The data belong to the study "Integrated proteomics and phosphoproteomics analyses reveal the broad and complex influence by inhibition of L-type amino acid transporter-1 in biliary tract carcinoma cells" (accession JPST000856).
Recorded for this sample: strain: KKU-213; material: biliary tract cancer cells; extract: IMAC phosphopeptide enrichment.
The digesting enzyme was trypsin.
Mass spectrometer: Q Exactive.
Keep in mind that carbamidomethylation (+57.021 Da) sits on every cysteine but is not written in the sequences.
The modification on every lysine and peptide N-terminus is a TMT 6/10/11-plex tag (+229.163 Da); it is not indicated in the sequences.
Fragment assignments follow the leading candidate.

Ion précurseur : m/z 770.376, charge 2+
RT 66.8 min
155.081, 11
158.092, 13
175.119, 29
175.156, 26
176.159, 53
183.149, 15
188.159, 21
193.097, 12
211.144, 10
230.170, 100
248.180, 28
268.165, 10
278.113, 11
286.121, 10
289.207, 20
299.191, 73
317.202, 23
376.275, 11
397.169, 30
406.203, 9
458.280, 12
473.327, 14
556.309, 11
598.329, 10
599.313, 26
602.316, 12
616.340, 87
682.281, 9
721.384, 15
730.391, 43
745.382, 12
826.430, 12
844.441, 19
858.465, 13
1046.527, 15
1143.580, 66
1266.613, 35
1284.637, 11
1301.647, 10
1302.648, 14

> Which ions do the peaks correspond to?
175.12: y1 +R
406.20: y4 +GSS
616.34: y6 +PL
745.38: y7 +E
858.47: y8 +L
1046.53: y10 +GM
1143.58: y11 +P
397.17: b1 +S(ph)
682.28: b4 +PGM
158.09: y1-NH3
598.33: y6-H2O
599.31: y6-NH3
826.43: b6-H3PO4
721.38: parent-H3PO4^2
268.17: int. PLG
286.12: int. PGM
230.17: tag ion

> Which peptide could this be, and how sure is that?
1. S(ph)PGMLEPLGSSR (confident, 99%)

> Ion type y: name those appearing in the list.
y1, y4, y6, y7, y8, y10 and y11.

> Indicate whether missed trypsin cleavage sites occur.
None.